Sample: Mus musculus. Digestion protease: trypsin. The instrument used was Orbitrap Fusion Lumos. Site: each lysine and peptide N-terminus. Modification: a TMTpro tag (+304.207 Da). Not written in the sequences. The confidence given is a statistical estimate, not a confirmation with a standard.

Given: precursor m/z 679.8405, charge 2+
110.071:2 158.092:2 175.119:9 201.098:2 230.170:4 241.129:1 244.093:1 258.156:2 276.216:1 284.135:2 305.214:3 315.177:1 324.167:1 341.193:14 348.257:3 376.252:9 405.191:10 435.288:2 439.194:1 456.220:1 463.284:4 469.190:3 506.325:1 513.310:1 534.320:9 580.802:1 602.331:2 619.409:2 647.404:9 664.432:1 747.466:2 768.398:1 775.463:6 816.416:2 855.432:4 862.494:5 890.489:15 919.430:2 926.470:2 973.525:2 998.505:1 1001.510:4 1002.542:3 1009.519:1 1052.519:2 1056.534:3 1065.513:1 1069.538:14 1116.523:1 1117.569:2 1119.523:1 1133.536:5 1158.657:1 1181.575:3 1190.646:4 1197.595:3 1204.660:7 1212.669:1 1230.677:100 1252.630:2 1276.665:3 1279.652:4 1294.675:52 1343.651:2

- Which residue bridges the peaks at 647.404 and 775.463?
  The spacing comes out at 128.059. That corresponds to glutamine (Q), residue mass 128.059.

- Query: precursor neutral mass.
  Result 1357.666 Da; calc: (m/z − 1.00728) × 2.

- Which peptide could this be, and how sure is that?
  ASALQDM[Oxidation]M[Oxidation]R [very high]

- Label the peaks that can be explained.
  158.09 [y1-NH3], 175.12 [y1], 258.16 [y2-CH4SO], 305.21 [cleaved tag], 348.26 [a1], 376.25 [b1], 405.19 [y3-CH4SO], 435.29 [a2], 463.28 [b2], 469.19 [y3], 506.33 [a3], 534.32 [b3], 619.41 [a4], 647.40 [b4], 747.47 [a5], 775.46 [b5], 862.49 [a6], 890.49 [b6], 919.43 [y8-CH4SO], 973.53 [b7-CH4SO]